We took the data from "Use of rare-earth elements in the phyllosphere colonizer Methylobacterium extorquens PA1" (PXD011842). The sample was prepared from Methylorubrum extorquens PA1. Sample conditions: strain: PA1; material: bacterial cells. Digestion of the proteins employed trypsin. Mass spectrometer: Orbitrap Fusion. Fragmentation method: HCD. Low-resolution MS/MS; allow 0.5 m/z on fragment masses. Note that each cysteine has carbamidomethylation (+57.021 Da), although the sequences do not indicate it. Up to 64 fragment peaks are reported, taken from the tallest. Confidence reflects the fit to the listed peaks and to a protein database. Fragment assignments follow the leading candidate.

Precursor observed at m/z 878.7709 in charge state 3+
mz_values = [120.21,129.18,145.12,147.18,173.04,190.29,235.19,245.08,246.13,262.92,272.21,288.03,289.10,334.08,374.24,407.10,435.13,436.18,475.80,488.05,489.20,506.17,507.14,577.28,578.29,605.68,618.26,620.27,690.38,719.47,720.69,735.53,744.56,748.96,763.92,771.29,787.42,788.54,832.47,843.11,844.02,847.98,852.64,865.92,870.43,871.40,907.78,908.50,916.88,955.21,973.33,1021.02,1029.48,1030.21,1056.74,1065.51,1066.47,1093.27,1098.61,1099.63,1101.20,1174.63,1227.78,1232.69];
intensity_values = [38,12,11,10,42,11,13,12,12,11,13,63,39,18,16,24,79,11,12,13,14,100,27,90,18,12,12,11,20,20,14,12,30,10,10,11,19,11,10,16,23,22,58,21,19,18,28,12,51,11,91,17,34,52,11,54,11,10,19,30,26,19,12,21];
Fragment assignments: 147.18 is y_1 +K, 246.13 is y_2 +V, 489.20 is y_5 +GSV, 618.26 is y_6 +E, 719.47 is y_7 +T, 832.47 is y_8 +I, 1098.61 is y_10 +HE, 787.42 is y_14 2+, 916.88 is y_16 2+ +EE, 973.33 is y_17 2+ +L, 1029.48 is y_18 2+ +L, 1065.51 is y_19 2+ +A, 173.04 is b_1 +[Carbamyl]-E, 288.03 is b_2 +D, 435.13 is b_3 +F, 506.17 is b_4 +A, 577.28 is b_5 +A, 690.38 is b_6 +L, 129.18 is y_1-H2O, 843.11 is y_15-H2O 2+, 407.10 is a_3, 120.21 is imm(F), 436.18 is b_3 13C, 507.14 is b_4 13C, 578.29 is b_5 13C
Sequence: [Carbamyl]-EDFAALLEESFLQHEITEGSVVK (0.90)
Formula: C117H180N28O41 | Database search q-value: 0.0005 | Protein match: 30S ribosomal protein S1 (rpsA, A0A1S1P200) | Residues: 13-35